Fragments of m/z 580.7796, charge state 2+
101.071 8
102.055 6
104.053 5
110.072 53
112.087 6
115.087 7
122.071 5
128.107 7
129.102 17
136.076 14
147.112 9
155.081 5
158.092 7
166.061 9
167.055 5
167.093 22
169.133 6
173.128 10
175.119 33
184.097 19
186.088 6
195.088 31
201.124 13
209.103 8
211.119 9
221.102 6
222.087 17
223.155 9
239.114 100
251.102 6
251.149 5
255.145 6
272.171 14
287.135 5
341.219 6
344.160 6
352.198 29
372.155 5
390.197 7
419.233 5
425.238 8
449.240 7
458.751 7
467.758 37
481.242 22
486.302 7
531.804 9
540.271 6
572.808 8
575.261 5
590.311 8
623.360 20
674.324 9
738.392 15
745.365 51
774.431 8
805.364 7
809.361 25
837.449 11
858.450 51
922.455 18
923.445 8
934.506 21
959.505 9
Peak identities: 175.12 is y1 +R; 809.36 is y7; 922.46 is y8 +I; 239.11 is b2 +TH; 352.20 is b3 +I; 158.09 is y1-NH3; 287.14 is y2-NH3; 575.26 is y5-CH4SO; 674.32 is y6-CH4SO; 745.37 is y7-CH4SO; 858.45 is y8-CH4SO; 221.10 is b2-H2O; 211.12 is a2; 102.06 is imm(E); 104.05 is imm(M); 110.07 is imm(H); 112.09 is imm(R-NH3)
Peptide: THIAVM[Oxidation]GMER
Est. probability: 0.75
Could also be: THIAVMGM[Oxidation]ER, 0.15
The doubt is over which residue is modified.

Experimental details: The proteins underwent trypsin digestion. Run on Q Exactive HF, fragmented with HCD.